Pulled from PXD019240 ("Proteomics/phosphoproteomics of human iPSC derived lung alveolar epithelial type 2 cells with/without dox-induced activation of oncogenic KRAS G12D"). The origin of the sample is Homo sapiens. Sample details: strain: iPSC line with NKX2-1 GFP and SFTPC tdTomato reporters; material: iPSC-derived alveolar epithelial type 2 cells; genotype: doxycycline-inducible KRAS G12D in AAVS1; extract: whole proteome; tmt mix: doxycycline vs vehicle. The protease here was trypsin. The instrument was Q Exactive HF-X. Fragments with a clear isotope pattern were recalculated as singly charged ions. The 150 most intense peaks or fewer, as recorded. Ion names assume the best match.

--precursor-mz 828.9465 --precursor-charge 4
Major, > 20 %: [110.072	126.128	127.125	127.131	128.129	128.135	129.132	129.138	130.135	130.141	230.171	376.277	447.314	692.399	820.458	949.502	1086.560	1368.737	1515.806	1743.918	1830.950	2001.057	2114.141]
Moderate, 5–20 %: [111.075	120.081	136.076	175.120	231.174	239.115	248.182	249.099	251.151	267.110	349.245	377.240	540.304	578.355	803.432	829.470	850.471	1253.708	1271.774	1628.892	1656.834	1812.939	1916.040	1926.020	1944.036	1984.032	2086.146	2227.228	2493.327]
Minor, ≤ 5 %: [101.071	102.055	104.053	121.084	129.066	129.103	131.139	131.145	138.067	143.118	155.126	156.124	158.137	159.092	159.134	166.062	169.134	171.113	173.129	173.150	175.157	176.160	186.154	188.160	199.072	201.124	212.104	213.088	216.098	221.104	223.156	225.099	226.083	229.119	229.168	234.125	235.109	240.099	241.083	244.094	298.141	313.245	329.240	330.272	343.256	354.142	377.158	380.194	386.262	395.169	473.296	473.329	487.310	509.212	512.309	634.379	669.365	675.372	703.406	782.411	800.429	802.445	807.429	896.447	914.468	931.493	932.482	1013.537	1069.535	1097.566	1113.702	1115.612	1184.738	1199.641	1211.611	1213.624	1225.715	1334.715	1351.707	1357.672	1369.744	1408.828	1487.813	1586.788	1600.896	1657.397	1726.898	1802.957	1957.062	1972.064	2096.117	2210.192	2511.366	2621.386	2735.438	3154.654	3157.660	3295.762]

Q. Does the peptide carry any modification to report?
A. Yes, this peptide carries a TMT 6/10/11-plex tag on the N-terminus, a TMT 6/10/11-plex tag on K6 and a TMT 6/10/11-plex tag on K22.

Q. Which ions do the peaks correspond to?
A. 110.07 imm(H) | 2001.06 b13 | 230.17 intact tag | 129.13 reporter | 128.13 reporter | 1743.92 b10 | 127.13 reporter | 130.14 reporter | 129.14 reporter | 126.13 reporter | 127.13 reporter | 1368.74 b7 | 130.14 reporter | 2114.14 b14 | 128.14 reporter | 376.28 y1 | 447.31 y2 | 1830.95 b11 | 1086.56 y7 | 820.46 y5 | 949.50 y6 | 1515.81 b8 | 692.40 y4 | 578.36 y3 | 1812.94 b11-H2O | 120.08 imm(F) | 267.11 internal-HE | 1944.04 b12 | 2227.23 b15 | 2086.15 a14 | 1628.89 b9 | 136.08 imm(Y) | 377.24 b1 | 803.43 y5-NH3 | 1916.04 a12 | 239.12 internal-HE-CO | 251.15 internal-LH | 540.30 b2 | 1926.02 b12-H2O | 1253.71 b6 | 2493.33 b17 | 1984.03 b13-NH3 | 231.17 intact tag M+1 | 111.08 imm(H) M+1 | 349.25 a1 | 249.10 internal-HE-H2O | 1069.54 y7-NH3 | 1600.90 a9 | 2096.12 b14-H2O | 102.06 imm(E) | 2210.19 b15-NH3 | 101.07 imm(Q) | 377.16 internal-HEQ-H2O | 201.12 internal-SL | 1351.71 b7-NH3 | 1487.81 a8 | 380.19 internal-LHE | 931.49 y6-H2O | 1802.96 a11 | 131.14 reporter | 223.16 internal-LH-CO | 932.48 y6-NH3 | 395.17 internal-HEQ | 896.45 b5 | 509.21 internal-HEQN | 2735.44 b19 | 782.41 b4 | 1726.90 b10-NH3 | 1225.72 a6 | 1369.74 b7 M+1 | 131.15 reporter | 171.11 internal-LG | 173.13 internal-SL-CO | 512.31 a2 | 1199.64 y8 | 675.37 y4-NH3 | 143.12 internal-LG-CO | 473.30 internal-K[TMT6plex]D | 2621.39 b18 | 229.12 internal-ID | 104.05 imm(M) | 121.08 imm(F) M+1

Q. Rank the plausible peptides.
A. [TMT6plex]-FYQNNK[TMT6plex]DFIDSLGLLHEQNMAK[TMT6plex]
Probability correct: 99%

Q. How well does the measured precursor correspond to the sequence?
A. Calculation gives m/z 828.9468, hence an error of -0.4 ppm.